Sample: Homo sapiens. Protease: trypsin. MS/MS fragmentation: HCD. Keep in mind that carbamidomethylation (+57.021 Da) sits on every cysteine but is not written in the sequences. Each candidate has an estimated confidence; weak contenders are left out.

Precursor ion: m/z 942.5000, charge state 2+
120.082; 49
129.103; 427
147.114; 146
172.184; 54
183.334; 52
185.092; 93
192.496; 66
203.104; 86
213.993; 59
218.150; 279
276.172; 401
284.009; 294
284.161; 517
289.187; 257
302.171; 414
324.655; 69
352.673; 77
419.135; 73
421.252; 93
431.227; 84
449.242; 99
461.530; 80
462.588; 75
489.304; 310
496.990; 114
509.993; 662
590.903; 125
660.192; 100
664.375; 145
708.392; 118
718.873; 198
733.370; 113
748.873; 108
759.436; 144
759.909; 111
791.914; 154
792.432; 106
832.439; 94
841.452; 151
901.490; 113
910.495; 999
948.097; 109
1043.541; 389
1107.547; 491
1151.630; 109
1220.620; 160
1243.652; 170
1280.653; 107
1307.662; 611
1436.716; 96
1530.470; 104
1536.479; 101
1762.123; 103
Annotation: y1 +K at 147.114 | y2 +A at 218.150 | y3 +A at 289.187 | y5 +TV at 489.304 | y7 +ED at 733.370 | y8 +V at 832.439 | y11 +GM(+15.99)A at 1107.547 | y12 +L at 1220.620 | y13 +S at 1307.662 | y15^2 +FK at 791.914 | y16^2 +V at 841.452 | b2 +TT at 203.104 | b3 +V at 302.171 | b4 +F at 449.242 | b6 +KS at 664.375 | b11 at 1151.630 | b12 +E at 1280.653 | b14^2 +DT at 748.873 | y1-H2O at 129.103 | y11-CH4SO at 1043.541 | y13-CH4SO at 1243.652 | b2-H2O at 185.092 | b3-H2O at 284.161 | b4-H2O at 431.227 | b7-H2O at 759.436 | parent-CH4SO^2 at 910.495 | int FK at 276.172 | immonium F at 120.082
Possible peptides: {"TTVFKSLGM(+15.99)AVEDTVAAK": "99%"}
Monoisotopic mass: 1882.9710 Da
Precursor mass error: +7.7 ppm
Intensity explained: 69%
Cleavages seen: 14 of 17
Stretches of unproven order: G8-A10